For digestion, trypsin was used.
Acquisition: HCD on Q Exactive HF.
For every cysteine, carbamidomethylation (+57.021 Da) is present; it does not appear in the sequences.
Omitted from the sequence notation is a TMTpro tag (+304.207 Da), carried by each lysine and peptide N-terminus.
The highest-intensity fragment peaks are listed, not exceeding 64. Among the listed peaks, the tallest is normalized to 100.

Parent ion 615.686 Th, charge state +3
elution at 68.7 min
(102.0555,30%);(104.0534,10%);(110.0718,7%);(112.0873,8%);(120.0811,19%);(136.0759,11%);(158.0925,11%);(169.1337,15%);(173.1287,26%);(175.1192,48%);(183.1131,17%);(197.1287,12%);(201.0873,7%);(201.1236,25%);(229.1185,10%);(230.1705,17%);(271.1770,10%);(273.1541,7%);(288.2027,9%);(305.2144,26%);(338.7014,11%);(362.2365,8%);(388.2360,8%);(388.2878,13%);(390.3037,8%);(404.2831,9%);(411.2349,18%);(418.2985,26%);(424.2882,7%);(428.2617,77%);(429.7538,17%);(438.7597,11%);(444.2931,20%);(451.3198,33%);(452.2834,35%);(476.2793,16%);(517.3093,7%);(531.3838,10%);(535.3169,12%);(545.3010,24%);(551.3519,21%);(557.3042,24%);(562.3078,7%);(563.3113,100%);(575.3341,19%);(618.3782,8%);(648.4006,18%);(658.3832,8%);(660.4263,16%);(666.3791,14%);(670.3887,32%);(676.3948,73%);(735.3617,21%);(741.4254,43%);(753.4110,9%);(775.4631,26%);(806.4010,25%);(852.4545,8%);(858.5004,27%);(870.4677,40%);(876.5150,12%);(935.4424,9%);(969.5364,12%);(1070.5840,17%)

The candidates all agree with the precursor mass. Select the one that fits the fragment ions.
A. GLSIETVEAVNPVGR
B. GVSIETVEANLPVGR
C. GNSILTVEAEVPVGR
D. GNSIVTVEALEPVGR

D fits best.

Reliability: firm, 99%
Interpreted peaks: 102.0555 is immonium E, 112.0873 is immonium R-NH3, 158.0925 is y1-NH3, 169.1337 is int. PV-CO, 173.1287 is int. SI-CO, 175.1192 is y1, 183.1131 is int. SI-H2O, 197.1287 is int. PV, 201.0873 is int. EA, 201.1236 is int. SI, 229.1185 is int. VE, 305.2144 is cleaved tag, 362.2365 is b1, 411.2349 is y4-NH3, 428.2617 is y4, 476.2793 is b2, 535.3169 is a3, 545.3010 is b3-H2O, 557.3042 is y5, 563.3113 is b3, 648.4006 is a4, 658.3832 is b4-H2O, 670.3887 is y6, 676.3948 is b4, 741.4254 is y7, 775.4631 is b5, 852.4545 is y8-H2O, 858.5004 is b6-H2O, 870.4677 is y8, 876.5150 is b6, 969.5364 is y9, 1070.5840 is y10